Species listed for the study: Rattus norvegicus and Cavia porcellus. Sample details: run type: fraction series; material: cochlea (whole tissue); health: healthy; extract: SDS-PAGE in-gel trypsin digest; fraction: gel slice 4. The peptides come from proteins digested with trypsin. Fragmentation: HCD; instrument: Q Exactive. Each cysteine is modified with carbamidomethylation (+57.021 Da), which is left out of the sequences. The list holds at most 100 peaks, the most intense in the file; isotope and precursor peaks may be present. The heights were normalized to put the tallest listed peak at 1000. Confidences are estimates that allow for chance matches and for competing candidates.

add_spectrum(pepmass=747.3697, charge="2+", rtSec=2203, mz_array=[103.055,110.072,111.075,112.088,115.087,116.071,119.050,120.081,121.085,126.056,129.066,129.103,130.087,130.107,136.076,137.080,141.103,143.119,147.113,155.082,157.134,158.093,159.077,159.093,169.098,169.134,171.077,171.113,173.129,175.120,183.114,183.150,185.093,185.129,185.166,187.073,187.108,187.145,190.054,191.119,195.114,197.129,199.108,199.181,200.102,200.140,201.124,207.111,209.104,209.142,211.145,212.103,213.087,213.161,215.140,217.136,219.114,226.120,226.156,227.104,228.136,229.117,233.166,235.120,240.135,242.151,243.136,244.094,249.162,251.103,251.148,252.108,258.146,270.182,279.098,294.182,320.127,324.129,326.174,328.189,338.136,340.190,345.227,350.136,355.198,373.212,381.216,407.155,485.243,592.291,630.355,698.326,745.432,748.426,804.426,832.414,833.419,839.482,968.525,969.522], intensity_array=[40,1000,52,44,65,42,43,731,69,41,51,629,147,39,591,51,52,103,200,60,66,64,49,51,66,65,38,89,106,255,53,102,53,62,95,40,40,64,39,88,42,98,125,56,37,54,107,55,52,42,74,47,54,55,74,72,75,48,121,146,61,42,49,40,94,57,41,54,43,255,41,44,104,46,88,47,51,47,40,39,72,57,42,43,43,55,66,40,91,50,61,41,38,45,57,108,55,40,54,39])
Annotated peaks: 175.12 [y1 +R], 839.48 [y6], 968.53 [y7 +E], 190.05 [b1 +[+42.0106]-M[+15.9949]], 158.09 [y1-17], 110.07 [H immonium], 112.09 [R-17 immonium], 120.08 [F immonium], 136.08 [Y immonium], 111.08 [H immonium M+1], 121.09 [F immonium M+1], 137.08 [Y immonium M+1], 969.52 [y7 M+1]
ID: [+42.0106]-M[+15.9949]QAHELLQYFR (near certain)
Chemical formula: C67H100N18O19S
Calculated monoisotopic mass: 1492.7133 Da
Error: +7.7 ppm
Intensity explained: 32%
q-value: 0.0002
Taxon: Cavia porcellus
Measured neutral mass: 1492.725 Da
Stretches of unproven order: Q2-H4, L6-F10